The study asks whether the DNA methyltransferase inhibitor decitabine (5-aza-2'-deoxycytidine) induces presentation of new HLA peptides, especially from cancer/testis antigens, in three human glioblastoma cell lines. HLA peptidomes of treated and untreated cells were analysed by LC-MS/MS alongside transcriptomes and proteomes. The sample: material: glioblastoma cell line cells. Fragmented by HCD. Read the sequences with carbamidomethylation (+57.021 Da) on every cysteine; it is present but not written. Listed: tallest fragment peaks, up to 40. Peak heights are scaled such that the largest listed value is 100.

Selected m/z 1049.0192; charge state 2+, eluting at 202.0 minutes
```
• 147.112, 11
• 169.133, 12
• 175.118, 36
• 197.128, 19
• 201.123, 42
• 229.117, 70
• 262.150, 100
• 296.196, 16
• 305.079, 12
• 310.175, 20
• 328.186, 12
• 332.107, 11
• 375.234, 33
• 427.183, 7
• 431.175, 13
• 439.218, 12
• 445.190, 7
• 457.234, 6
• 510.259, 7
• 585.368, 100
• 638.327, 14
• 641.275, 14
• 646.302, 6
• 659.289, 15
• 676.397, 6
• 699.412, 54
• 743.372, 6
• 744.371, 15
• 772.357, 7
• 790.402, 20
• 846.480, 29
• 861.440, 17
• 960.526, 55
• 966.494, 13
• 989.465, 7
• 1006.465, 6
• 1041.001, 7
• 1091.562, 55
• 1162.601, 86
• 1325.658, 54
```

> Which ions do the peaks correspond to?
175.118 (y1+), 262.150 (y2+), 375.234 (y3+), 585.368 (y5+), 699.412 (y6+), 846.480 (y7+), 960.526 (y8+), 1091.562 (y9+), 1162.601 (y10+), 1325.658 (y11+), 229.117 (b2+), 328.186 (b3+), 659.289 (b6+), 1006.465 (b9+), 310.175 (b3-H2O+), 439.218 (b4-H2O+), 641.275 (b6-H2O+), 201.123 (a2+), 332.107 (int ESD), 431.175 (int VESD), 445.190 (int ESDL)

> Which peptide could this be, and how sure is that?
- EVVESDLYAMNFNPIISR: 0.99

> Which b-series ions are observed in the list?
b2, b3, b6 and b9.

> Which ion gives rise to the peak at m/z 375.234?
The ion y3+ accounts for m/z 375.234: the last 3 residues (ISR), charge 1+.

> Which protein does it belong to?
NAD(P)H dehydrogenase [quinone] 1 (NQO1, P15559), residues 36 to 53.